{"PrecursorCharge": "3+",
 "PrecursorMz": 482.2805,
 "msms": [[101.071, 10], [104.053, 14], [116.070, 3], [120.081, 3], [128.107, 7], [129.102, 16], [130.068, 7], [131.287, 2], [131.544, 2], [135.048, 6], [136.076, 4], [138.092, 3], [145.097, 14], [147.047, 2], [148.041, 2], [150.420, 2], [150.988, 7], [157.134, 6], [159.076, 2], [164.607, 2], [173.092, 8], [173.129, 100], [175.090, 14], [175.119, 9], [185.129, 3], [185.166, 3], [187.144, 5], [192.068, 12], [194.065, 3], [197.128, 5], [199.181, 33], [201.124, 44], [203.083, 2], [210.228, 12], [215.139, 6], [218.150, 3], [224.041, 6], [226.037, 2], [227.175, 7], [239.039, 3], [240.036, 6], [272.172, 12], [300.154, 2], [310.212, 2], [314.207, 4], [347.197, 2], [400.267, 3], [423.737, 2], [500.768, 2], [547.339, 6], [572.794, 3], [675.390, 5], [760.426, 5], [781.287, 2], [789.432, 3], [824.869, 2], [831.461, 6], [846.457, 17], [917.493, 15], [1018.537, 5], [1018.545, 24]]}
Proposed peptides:
* TVIITAGNGAFKPR	high
Chemical formula: C65H109N19O18
Theoretical neutral mass: 1443.8198 Da
Share of listed intensity explained: 63%
Cleavages seen: 11 of 13
Protein: Ferredoxin--NADP reductase 2 (yumC, O05268)
Position in protein: 114-127
Neutral mass: 1443.820 Da
Order taken from the database: T1-V2, G9-A10
Identified fragments:
immonium F 120.081
internal TA-CO 145.097
internal TA 173.092
a2 173.129
y1 175.119
internal IT-CO 187.144
internal IT-H2O 197.128
internal II-CO 199.181
b2 201.124
internal IT 215.139
internal II 227.175
y2 272.172
b3 314.207
y3 400.267
y8 2+ 423.737
y10-H2O 2+ 500.768
y4 547.339
y6 675.390
y7 789.432
y8 846.457
y9 917.493
y10 1018.545

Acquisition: The sample is from Bacillus subtilis subsp. subtilis str. 168. Recorded for this sample: strain: 168. Cleavage enzyme: trypsin. The instrument in this experiment was Q Exactive.